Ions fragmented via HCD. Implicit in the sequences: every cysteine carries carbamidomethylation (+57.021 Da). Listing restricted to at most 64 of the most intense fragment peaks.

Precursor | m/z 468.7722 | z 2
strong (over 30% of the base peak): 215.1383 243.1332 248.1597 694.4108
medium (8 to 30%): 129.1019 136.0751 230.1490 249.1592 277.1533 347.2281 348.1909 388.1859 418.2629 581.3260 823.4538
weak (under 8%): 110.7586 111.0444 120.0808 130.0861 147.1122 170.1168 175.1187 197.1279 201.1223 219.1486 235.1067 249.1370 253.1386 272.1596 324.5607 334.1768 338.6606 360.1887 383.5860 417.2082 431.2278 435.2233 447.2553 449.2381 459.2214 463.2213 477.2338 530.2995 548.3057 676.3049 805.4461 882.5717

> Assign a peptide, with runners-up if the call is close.
* IELYAVTK | near certain

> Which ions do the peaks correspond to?
y(1)-H2O 129.1019 | y(1)-NH3 130.0861 | imm(Y) 136.0751 | y(1) 147.1122 | y(4)-NH3^2+ 201.1223 | a(2) 215.1383 | y(2)-H2O 230.1490 | int. YA 235.1067 | b(2) 243.1332 | y(2) 248.1597 | int. LY-CO 249.1592 | int. AVT 272.1596 | int. LY 277.1533 | int. YAV 334.1768 | y(3) 347.2281 | int. LYA 348.1909 | y(4) 418.2629 | int. YAVT 435.2233 | int. LYAV 447.2553 | int. ELYA 477.2338 | y(5) 581.3260 | y(6) 694.4108 | y(7)-H2O 805.4461 | y(7) 823.4538

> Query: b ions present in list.
b2.

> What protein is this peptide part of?
Peptidyl-prolyl cis-trans isomerase FKBP7 (FKBP7, Q9Y680), residues 139 to 146.

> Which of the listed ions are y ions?
y1, y2, y3, y4, y5, y6 and y7.